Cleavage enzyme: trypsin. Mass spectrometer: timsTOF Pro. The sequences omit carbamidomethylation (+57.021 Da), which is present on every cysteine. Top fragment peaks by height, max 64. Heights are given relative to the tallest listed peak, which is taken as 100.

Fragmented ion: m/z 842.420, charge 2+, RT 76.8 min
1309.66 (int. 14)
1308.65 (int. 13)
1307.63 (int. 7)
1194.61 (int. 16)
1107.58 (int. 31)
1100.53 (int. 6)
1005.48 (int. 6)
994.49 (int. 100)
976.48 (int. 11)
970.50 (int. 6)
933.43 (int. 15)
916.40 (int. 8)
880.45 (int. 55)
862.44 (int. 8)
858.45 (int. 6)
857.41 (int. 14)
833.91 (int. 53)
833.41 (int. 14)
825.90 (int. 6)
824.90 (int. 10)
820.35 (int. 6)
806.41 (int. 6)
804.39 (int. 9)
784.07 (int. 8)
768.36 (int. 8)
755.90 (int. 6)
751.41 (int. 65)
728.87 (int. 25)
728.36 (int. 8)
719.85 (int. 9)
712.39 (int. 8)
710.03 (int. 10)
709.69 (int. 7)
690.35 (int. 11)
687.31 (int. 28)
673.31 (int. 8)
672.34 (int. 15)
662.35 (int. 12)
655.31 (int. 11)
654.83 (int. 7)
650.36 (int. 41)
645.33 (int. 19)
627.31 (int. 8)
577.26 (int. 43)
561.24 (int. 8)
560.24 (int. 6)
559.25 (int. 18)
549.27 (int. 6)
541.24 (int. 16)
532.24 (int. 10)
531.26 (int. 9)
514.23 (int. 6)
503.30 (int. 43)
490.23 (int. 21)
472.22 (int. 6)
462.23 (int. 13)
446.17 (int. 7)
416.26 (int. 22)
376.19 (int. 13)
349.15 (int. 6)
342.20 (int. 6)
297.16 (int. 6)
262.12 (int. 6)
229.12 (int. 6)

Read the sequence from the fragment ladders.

Taking the precursor at m/z 842.420 with its charge of 2+, we get a neutral mass of 1682.825 Da.

Reading from the C-terminal end, the y series starts at water plus a proton (19.018):
y? 416.26: +397.24 = a gap (residues unknown)
y? 503.30: +87.04 = S
y? 650.36: +147.06 = F
y? 751.41: +101.05 = T
y? 880.45: +129.04 = E
y? 994.49: +114.04 = N
y? 1107.58: +113.09 = L/I
y? 1194.61: +87.03 = S
y? 1308.65: +114.04 = N
Taking the last y ion from MH+ leaves 375.18 = a gap (residues unknown)

b ladder as read from the N-terminus, with a proton (1.007) as the base:
b2 229.12: +228.11 = maybe D + L/I, or E + V, or M + P; order not shown
b3 376.19: +147.07 = F
b4 490.23: +114.04 = N
b5 577.26: +87.03 = S
b6 690.35: +113.09 = L/I
b7 804.39: +114.04 = N
b8 933.43: +129.04 = E

These steps get as far as <228.11>FNSLNETFS<397.24>, leaving the gaps open. L stands for leucine or isoleucine, which have the same mass.

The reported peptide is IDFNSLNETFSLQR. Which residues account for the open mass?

The gap of 228.11 is ID, calculated 228.111.
The gap of 397.24 is LQR, calculated 397.244.
Its calculated mass is 1682.826 Da, and the precursor gives 1682.825.

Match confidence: almost certain, 99%
Assigned peaks: y3+ +LQR 416.26, y4+ +S 503.30, y5+ +F 650.36, y6+ +T 751.41, y7+ +E 880.45, y8+ +N 994.49, y9+ +L 1107.58, y10+ +S 1194.61, y11+ +N 1308.65, y11++ 654.83, y12++ +F 728.36, b2+ +ID 229.12, b3+ +F 376.19, b4+ +N 490.23, b5+ +S 577.26, b6+ +L 690.35, b7+ +N 804.39, b8+ +E 933.43, y7-H2O+ 862.44, y8-H2O+ 976.48, y12-NH3++ 719.85, b4-H2O+ 472.22, b5-H2O+ 559.25, b5-NH3+ 560.24, b6-H2O+ 672.34, b6-NH3+ 673.31, b8-NH3+ 916.40, a4+ 462.23, a5+ 549.27, a6+ 662.35, precursor-H2O++ 833.41, precursor-NH3++ 833.91, internal FN 262.12, y11+ iso1 1309.66